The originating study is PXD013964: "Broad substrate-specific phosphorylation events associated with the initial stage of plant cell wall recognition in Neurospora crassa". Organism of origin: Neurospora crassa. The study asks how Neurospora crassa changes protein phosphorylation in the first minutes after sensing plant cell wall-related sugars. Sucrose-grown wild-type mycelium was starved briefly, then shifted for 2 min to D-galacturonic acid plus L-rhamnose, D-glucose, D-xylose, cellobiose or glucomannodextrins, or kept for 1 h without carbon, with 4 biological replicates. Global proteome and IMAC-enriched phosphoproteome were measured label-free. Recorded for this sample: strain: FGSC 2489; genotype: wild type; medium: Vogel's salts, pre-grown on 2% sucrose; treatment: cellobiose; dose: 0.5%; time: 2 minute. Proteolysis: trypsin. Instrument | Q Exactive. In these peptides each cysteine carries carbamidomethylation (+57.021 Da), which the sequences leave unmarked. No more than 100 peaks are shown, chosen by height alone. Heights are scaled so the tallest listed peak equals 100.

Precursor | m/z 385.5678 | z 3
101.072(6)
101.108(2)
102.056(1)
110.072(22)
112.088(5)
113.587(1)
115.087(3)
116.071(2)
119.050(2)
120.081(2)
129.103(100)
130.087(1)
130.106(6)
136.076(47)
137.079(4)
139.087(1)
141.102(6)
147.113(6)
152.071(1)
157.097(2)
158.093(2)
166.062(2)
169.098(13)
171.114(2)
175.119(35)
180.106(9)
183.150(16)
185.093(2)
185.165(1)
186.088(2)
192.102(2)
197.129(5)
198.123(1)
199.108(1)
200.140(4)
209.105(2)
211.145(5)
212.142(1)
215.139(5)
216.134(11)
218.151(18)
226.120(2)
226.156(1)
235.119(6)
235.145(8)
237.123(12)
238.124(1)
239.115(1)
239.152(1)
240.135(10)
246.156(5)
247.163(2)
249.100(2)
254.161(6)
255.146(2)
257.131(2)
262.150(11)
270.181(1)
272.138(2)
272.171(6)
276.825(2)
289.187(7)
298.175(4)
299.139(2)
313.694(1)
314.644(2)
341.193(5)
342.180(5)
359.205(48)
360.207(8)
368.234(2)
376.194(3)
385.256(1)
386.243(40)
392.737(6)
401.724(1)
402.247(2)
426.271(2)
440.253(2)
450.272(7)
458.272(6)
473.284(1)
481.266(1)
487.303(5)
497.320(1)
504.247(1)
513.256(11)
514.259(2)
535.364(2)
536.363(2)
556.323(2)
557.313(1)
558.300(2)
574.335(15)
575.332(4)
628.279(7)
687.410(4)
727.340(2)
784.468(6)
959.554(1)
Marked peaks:
  175.119 y1+
  262.150 y2+
  359.205 y3+
  180.106 y3++
  487.303 y4+
  574.335 y5+
  687.410 y6+
  784.468 y7+
  392.737 y7++
  158.093 y1-NH3+
  341.193 y3-H2O+
  342.180 y3-NH3+
  235.145 y4-H2O++
  556.323 y5-H2O+
  557.313 y5-NH3+
  450.272 b4-H2O+
  102.056 a1+
  215.139 a2+
  298.175 int PIS
  426.271 int KPIS
  101.108 imm(K)
  112.088 imm(R-NH3)
  360.207 y3+ isotope
Best match: ELKPISKPSR, near certain
Modifications: none
Molecular formula: C51H91N15O15
Monoisotopic mass: 1153.6819 Da
Mass error: -0.3 ppm
Protein: Small ribosomal subunit protein uS8m (mrps8, Q7SHF3)
Location: 94-103
Protein's organism: Neurospora crassa
Residues whose order the peaks leave open: E1-K3